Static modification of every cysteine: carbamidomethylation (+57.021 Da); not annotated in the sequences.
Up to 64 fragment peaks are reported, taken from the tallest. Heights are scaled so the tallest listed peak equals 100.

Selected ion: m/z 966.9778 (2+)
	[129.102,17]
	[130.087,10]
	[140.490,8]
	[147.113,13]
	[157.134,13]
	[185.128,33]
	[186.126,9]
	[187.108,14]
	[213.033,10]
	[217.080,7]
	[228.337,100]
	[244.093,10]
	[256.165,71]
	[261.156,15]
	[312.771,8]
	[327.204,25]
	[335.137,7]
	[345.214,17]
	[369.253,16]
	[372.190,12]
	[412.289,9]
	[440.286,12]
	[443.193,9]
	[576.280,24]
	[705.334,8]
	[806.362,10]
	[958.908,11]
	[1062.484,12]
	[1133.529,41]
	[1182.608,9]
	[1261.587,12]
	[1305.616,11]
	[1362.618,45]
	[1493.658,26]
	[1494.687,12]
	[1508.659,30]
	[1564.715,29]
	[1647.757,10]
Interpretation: LAALAMTQAQQTEWENK 0.99
Modifications: none | Error: -0.0 ppm | Backbone bonds with an ion: 13 of 16 | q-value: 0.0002 | Protein match: Lipoprotein (NCTC10529_00671, A0AAX2J3J8) | Protein's organism: Kingella kingae | Precursor neutral mass: 1931.941 Da | Residues the ladder does not order: L1-A2, W14-E15
Ion assignments:
| m/z | ion |
|---|---|
| 129.102 | y1-18 |
| 130.087 | y1-17 |
| 147.113 | y1 |
| 157.134 | a2 |
| 185.128 | b2 |
| 244.093 | int(EN) |
| 256.165 | b3 |
| 261.156 | y2 |
| 327.204 | int(AALA) |
| 369.253 | b4 |
| 372.190 | y3-18 |
| 412.289 | a5 |
| 440.286 | b5 |
| 576.280 | y4 |
| 705.334 | y5 |
| 806.362 | y6 |
| 1062.484 | y8 |
| 1133.529 | y9 |
| 1261.587 | y10 |
| 1362.618 | y11 |
| 1493.658 | y12 |
| 1564.715 | y13 |

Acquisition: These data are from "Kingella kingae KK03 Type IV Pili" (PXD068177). Species of origin: Kingella kingae PYKK081. Experimental condition: strain: KK03; genotype: wild type; material: purified type IV pili; medium: chocolate agar. The sample was digested using trypsin. The peptides were measured on Orbitrap Exploris 480.